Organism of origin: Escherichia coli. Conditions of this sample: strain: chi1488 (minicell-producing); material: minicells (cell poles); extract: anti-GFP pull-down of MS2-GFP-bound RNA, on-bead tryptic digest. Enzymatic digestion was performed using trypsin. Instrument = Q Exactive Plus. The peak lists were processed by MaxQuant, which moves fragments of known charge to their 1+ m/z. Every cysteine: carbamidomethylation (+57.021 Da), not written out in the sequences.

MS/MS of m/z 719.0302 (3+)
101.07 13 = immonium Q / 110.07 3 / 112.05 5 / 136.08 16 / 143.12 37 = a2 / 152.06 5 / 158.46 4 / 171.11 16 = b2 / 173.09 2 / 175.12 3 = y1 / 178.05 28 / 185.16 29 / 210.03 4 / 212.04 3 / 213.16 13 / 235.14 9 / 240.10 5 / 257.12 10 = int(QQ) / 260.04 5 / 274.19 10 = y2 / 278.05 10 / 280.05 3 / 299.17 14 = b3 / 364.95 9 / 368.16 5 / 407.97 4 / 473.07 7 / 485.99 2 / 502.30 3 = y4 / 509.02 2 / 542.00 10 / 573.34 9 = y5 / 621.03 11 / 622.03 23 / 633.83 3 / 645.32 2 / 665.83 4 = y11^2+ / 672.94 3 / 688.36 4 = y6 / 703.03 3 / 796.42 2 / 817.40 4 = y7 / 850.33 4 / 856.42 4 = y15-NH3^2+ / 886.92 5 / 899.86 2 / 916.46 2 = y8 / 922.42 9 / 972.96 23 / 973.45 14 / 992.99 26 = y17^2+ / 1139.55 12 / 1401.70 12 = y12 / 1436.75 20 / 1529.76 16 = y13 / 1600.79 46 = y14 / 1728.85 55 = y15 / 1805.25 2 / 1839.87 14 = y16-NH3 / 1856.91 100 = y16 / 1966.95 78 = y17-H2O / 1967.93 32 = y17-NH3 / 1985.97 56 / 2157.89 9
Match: AVQQQAQAREEVEDAVEVR
Estimated confidence: almost certain
PTMs: none; Chemical formula: C88H147N29O34; Theoretical neutral mass: 2154.0665 Da; Precursor error: +1.0 ppm; Share of listed intensity explained: 57%; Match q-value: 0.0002; Protein match: Flagellar M-ring protein (fliF, P25798); Position in protein: 485-503; Neutral mass: 2154.069 Da; Order taken from the database: A1-V2, R9-E11, V16-E17